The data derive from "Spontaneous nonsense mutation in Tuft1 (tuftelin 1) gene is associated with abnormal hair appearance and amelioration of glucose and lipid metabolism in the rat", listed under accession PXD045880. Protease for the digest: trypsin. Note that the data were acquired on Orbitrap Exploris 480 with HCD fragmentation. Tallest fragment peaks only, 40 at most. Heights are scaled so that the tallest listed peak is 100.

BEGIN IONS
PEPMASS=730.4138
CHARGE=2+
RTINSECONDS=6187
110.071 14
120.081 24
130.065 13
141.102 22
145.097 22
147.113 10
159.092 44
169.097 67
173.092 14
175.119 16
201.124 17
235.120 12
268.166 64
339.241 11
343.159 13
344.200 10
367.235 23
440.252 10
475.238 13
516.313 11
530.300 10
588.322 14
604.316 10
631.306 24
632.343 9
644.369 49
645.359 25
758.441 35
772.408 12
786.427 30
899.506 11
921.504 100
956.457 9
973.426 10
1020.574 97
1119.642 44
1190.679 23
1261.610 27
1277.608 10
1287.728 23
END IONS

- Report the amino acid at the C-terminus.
  Residue: arginine (R).

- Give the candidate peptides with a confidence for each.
  * TAPAVVYIEILDR (0.99)

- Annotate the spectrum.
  [(175.119, "y1"), (516.313, "y4"), (645.359, "y5"), (758.441, "y6"), (921.504, "y7"), (1020.574, "y8"), (1119.642, "y9"), (1190.679, "y10"), (1287.728, "y11"), (644.369, "y11^2+"), (173.092, "b2"), (440.252, "b5"), (145.097, "a2"), (141.102, "internal-AP-CO"), (169.097, "internal-AP"), (268.166, "internal-PAV"), (367.235, "internal-PAVV"), (530.300, "internal-PAVVY")]

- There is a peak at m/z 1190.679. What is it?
  The signal at m/z 1190.679 is annotated y10: the last 10 residues (AVVYIEILDR), charge 1+.

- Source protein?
  Serine protease HTRA2, mitochondrial (Htra2, F7FLZ6), residues 157 to 169; number of other genes with the same peptide: 1.

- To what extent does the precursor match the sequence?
  theoretical_mz=730.4114; error=+3.3 ppm.

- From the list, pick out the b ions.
  b2 and b5.